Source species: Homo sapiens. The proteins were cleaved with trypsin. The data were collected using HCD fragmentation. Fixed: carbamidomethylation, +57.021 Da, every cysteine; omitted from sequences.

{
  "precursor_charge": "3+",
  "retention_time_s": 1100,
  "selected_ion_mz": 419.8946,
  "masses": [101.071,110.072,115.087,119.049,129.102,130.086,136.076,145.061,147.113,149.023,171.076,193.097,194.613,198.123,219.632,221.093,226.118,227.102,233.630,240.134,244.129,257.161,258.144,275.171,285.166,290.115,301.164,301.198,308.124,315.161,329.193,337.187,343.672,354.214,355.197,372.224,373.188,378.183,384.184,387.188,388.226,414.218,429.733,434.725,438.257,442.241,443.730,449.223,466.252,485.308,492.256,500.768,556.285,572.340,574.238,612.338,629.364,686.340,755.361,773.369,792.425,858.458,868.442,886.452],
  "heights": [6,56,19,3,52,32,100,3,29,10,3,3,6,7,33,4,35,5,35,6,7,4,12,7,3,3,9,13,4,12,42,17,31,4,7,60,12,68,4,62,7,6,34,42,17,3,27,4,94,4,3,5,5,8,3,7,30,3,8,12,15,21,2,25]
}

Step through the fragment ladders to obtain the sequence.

The neutral mass calculated from the precursor m/z 419.8946 and charge 3+ is 1256.662 Da.

y ladder as read from the C-terminus, with water plus a proton (19.018) as the base:
y1 147.113: +128.095 = K
y2 275.171: +128.058 = Q
y3 372.224: +97.053 = P
y4 485.308: +113.084 = L/I
y5 572.340: +87.032 = S
y6 629.364: +57.024 = G
y7 792.425: +163.061 = Y
Delta mass, final y ion to intact peptide (MH+): 465.24 = an unresolved gap

b-ion series, N-terminus onward, starting at 1.007 (a proton):
b 329.193: +328.186 = an unresolved gap
b 466.252: +137.059 = H
b 686.340: +220.088 = possibly G + Y (order not shown)
b 773.369: +87.029 = S
b 886.452: +113.083 = L/I
MH+ less water exceeds the last b ion by 353.21, corresponding to an unresolved gap

Combined: [328.186 Da]HYGSLPQK. These steps give only the mass of each gap. Mass does not tell L from I, so L stands for either.

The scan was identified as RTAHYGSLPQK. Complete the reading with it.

328.186 Da is RTA, whose residues add up to 328.186.
Whole peptide: calculated 1256.663 Da, measured 1256.662.

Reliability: near certain
Assigned peaks: imm Y 136.076; b4 466.252; b7-H2O^2 378.183; b7^2 387.188; y3 372.224; imm H 110.072; y1-H2O 129.102; b3 329.193; b8-H2O^2 434.725; b4^2 233.630; int. PQ 226.118; y1-NH3 130.086; b6^2 343.672; y6 629.364; y1 147.113; b8^2 443.730; b8 886.452; a8 858.458; a4 438.257; y7 792.425; a3 301.198; y2-NH3 258.144; b7 773.369; b5^2 315.161; b7-H2O 755.361; y5 572.340; int. PQ-CO 198.123; y2 275.171; y3-NH3 355.197; y6-NH3 612.338; p-NH3^3 414.218; imm Q 101.071; y9^2 500.768; b10^2 556.285; int. YGS 308.124; b4-NH3 449.223; int. YG 221.093; y3-H2O 354.214; y2-H2O 257.161; y4 485.308; int. YGS-H2O 290.115; b9^2 492.256; b6 686.340; int. YG-CO 193.097; int. GS 145.061; b8-H2O 868.442